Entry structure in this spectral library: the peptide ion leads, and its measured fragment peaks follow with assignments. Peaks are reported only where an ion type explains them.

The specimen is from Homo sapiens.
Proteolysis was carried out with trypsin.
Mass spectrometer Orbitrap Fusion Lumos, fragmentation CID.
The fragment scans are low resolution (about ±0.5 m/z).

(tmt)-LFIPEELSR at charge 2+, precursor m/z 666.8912
343.2 : 30 <b1>
490.4 : 39 <b2>
504.3 : 29 <y4>
603.4 : 51 <b3>
730.4 : 37 <y6>
829.5 : 30 <b5>
958.5 : 100 <b6>
959.7 : 49 <b6 M+1>
Reliability: near certain